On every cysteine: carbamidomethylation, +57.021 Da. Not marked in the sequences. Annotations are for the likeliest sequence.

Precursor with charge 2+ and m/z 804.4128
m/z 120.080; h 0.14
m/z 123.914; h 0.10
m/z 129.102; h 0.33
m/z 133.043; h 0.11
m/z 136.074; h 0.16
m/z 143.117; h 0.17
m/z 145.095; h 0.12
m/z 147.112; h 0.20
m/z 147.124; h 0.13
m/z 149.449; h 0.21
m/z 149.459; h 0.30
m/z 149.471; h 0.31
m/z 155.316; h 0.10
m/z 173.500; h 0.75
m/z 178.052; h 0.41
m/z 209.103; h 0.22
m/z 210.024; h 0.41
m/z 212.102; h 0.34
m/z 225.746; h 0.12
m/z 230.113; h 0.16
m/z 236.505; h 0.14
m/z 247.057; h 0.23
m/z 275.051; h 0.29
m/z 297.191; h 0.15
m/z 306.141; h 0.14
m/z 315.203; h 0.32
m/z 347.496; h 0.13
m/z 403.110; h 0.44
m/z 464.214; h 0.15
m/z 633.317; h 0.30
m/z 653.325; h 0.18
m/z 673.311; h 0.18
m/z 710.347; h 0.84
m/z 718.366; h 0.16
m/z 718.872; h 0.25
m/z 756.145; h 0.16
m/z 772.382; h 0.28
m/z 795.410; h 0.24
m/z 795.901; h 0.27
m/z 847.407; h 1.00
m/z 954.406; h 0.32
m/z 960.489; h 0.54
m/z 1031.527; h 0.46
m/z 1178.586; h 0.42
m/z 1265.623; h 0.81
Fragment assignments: y1 = 147.11, y6 = 653.33, y7 = 710.35, y8 = 847.41, y9 = 960.49, y10 = 1031.53, y11 = 1178.59, y12 = 1265.62, y12++ = 633.32, y14++ = 718.37, b3 = 230.11, y1-H2O = 129.10, b3-H2O = 212.10, a2 = 145.10, prec-H2O++ = 795.41, prec-NH3++ = 795.90, F immonium = 120.08, y14++ 13C = 718.87
First choice: ATGISFAIHGNFSGTK
Assignment confidence: secure, 99%
Theoretical neutral mass: 1606.8104 Da
Protein's organism: Mus musculus
Neutral mass: 1606.811 Da
Order taken from the database: A1-T2, N11-T15

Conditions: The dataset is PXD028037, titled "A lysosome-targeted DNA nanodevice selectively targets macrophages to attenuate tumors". organism=Mus musculus. Enzymatic digestion was performed using trypsin. Note that the data were acquired on Orbitrap Fusion Lumos with HCD fragmentation.